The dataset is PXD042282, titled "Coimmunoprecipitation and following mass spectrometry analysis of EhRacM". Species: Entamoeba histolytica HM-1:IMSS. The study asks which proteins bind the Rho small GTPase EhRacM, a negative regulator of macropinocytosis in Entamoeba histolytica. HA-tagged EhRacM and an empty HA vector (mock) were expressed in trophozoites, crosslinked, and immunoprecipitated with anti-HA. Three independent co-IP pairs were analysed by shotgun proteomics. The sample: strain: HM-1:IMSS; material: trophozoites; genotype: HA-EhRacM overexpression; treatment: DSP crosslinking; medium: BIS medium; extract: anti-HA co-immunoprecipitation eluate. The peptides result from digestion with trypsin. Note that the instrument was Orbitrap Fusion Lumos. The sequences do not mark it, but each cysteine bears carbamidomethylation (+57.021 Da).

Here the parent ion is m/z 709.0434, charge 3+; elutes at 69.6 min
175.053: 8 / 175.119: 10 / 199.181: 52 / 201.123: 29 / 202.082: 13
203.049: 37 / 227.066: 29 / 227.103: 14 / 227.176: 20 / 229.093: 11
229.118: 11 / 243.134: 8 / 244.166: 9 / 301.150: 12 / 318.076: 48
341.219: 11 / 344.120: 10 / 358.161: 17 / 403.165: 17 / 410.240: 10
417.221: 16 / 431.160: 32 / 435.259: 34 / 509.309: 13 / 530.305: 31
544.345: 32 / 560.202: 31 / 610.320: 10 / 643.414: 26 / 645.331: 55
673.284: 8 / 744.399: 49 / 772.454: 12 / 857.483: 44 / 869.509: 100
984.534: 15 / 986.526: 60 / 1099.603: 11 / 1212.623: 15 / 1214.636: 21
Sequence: LINSVADTVNNDPEVGNLLK
Match confidence: 90%
Modified residues: none; Calculated mass: 2124.1063 Da; Precursor mass error: +1.0 ppm; Backbone bonds with an ion: 9 of 19; Observed mass: 2124.108 Da
Fragment annotation:
175.053: 8 = unknown / 175.119: 10 = unknown / 199.181: 52 = a2 / 201.123: 29 = unknown / 202.082: 13 = unknown
203.049: 37 = unknown / 227.066: 29 = unknown / 227.103: 14 = unknown / 227.176: 20 = b2 / 229.093: 11 = unknown
229.118: 11 = unknown / 243.134: 8 = unknown / 244.166: 9 = y4++ / 301.150: 12 = int(NSV) / 318.076: 48 = unknown
341.219: 11 = b3 / 344.120: 10 = int(NND) / 358.161: 17 = unknown / 403.165: 17 = unknown / 410.240: 10 = b4-H2O
417.221: 16 = unknown / 431.160: 32 = unknown / 435.259: 34 = y8++ / 509.309: 13 = b5-H2O / 530.305: 31 = unknown
544.345: 32 = y5 / 560.202: 31 = unknown / 610.320: 10 = int(PEVGNL) / 643.414: 26 = y6 / 645.331: 55 = unknown
673.284: 8 = unknown / 744.399: 49 = unknown / 772.454: 12 = y7 / 857.483: 44 = unknown / 869.509: 100 = y8
984.534: 15 = y9 / 986.526: 60 = unknown / 1099.603: 11 = unknown / 1212.623: 15 = y11 / 1214.636: 21 = unknown